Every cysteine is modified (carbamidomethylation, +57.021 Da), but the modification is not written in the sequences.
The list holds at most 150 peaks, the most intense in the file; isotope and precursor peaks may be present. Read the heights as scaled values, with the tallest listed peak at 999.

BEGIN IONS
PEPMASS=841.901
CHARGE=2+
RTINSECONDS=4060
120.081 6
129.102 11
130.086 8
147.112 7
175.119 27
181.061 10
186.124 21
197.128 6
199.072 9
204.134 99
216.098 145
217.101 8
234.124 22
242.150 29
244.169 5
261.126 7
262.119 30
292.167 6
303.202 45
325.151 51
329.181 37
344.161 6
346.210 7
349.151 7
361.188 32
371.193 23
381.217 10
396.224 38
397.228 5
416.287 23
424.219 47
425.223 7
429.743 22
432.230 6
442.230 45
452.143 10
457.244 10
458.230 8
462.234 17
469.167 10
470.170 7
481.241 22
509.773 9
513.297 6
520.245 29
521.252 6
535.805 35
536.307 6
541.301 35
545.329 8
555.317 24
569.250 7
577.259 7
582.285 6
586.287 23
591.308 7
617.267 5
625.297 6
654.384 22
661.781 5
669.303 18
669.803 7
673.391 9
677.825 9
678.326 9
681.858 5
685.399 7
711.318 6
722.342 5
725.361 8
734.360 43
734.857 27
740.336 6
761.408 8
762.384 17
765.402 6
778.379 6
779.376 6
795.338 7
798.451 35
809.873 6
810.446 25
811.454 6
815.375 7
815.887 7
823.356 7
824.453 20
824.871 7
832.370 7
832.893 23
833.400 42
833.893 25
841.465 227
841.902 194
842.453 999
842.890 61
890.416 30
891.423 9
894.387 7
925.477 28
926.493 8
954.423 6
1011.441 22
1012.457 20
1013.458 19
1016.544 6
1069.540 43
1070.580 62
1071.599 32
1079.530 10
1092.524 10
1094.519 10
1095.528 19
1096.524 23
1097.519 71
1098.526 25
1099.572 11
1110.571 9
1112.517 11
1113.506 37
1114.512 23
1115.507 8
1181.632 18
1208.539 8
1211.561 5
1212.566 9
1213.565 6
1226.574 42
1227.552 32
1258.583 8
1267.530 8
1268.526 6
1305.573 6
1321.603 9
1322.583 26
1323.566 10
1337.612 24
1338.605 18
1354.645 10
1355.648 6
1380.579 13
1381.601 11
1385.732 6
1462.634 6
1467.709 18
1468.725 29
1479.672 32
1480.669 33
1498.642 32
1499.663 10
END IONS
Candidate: SQLQEGDN[+0.9840]HQELVGK (prob. 99%)
Mods: deamidation on N8
Monoisotopic mass: 1681.7907 Da
Matched intensity: 31%
Measured neutral mass: 1681.787 Da
Order not shown by the fragments: S1-Q2, G6-D7
Fragment matches: 129.10 = y1-H2O+, 130.09 = y1-NH3+, 147.11 = y1+, 186.12 = y2-H2O+, 199.07 = b2-NH3+, 204.13 = y2+, 216.10 = b2+, 217.10 = b2+ isotope, 303.20 = y3+, 329.18 = b3+, 371.19 = internal LQE, 416.29 = y4+, 457.24 = b4+, 545.33 = y5+, 569.25 = b5-NH3+, 586.29 = b5+, 625.30 = b6-H2O+, 669.30 = y12-NH3++, 669.80 = y12-NH3++ isotope, 673.39 = y6+, 677.83 = y12++, 678.33 = y12++ isotope, 725.36 = y13-H2O++, 734.36 = y13++, 734.86 = y13++ isotope, 740.34 = b13++, 810.45 = y7+, 811.45 = y7+ isotope, 832.89 = parent-H2O++, 833.40 = parent-NH3++, 841.90 = parent++, 925.48 = y8+, 1079.53 = y10-H2O+, 1097.52 = y10+, 1098.53 = y10+ isotope, 1208.54 = y11-H2O+, 1226.57 = y11+, 1267.53 = b11+, 1268.53 = b11+ isotope, 1337.61 = y12-NH3+, 1338.61 = y12-NH3+ isotope, 1354.65 = y12+, 1355.65 = y12+ isotope, 1380.58 = b12+, 1462.63 = b13-NH3+, 1467.71 = y13+, 1479.67 = b13+, 1480.67 = b13+ isotope

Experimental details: Sample conditions: organism: Synechococcus; treatment: uninfected. The peptides come from proteins digested with trypsin. MS/MS on Q Exactive, fragmentation by HCD.